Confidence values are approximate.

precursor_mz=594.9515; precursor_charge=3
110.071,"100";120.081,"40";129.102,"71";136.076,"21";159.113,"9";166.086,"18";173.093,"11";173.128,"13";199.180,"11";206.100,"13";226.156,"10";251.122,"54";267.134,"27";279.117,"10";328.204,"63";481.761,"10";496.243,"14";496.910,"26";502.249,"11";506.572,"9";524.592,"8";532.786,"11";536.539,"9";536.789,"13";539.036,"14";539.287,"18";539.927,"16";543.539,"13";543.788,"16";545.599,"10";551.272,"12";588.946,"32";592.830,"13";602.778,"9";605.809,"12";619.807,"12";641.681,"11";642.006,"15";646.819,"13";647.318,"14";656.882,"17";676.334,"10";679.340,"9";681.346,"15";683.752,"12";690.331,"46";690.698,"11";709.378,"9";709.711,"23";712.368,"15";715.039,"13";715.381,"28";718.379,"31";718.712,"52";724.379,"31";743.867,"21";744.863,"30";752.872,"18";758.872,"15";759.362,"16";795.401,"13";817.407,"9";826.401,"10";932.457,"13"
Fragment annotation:
- 166.086: y1 +F
- 267.134: y2 +T
- 752.872: y15²⁺
- 502.249: y15³⁺
- 826.401: y16²⁺ +F
- 551.272: y16³⁺
- 279.117: b2 +MF
- 646.819: b13²⁺
- 690.331: b14²⁺ +S
- 602.778: y12-H2O²⁺
- 743.867: y15-H2O²⁺
- 817.407: y16-H2O²⁺
- 251.122: a2
- 588.946: p-H2O³⁺
- 110.071: H immonium
- 120.081: F immonium
- 647.318: b13²⁺ 13C
Candidates, best first:
#1 MFGPKGFGRGGAESHTF	90%
Calculated mass: 1781.8308 Da; Precursor error: +1.1 ppm; Matched intensity: 35%; Bonds covered: 6 of 16; Neutral mass: 1781.833 Da; Residues the ladder does not order: G3-E13

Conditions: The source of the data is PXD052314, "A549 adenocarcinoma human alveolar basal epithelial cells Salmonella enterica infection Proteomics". Organisms in this study: Escherichia coli and Homo sapiens. Recorded for this sample: strain: A549; material: cells. A protease was not used on the sample before the peptides were measured. MS instrument: Orbitrap Exploris 480 | fragmentation: HCD.